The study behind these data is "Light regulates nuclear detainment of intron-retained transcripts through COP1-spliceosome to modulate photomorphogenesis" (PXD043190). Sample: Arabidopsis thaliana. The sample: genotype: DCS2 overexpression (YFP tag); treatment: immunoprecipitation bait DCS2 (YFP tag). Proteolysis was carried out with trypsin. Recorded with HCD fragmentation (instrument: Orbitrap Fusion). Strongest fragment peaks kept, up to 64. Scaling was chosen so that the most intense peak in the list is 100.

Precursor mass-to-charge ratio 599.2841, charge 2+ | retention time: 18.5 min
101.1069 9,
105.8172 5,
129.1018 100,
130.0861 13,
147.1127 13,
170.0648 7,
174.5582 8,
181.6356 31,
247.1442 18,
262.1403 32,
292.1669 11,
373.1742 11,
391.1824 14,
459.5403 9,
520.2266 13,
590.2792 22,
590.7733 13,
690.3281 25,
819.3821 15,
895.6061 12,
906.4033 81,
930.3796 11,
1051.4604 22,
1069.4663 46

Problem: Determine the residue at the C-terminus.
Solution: K = lysine.

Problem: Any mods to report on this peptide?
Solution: Modifications to report: none.

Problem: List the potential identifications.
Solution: KYSEGLEEDK (99%)

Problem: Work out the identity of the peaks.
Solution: y1-H2O 129.1018; y8 906.4033; y9 1069.4663; y2 262.1403; y6 690.3281; b9 1051.4604; p-H2O++ 590.2792; y7 819.3821; y3 391.1824; y1-NH3 130.0861; y4 520.2266; p-NH3++ 590.7733; y1 147.1127; b2 292.1669; y3-H2O 373.1742; a1 101.1069

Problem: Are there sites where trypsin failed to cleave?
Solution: Missed cleavages: 1; C-terminal to K1.

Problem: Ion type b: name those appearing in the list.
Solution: b2 and b9.

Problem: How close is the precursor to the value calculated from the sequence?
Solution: m/z calculated: 599.2853. Resulting error: -2.0 ppm.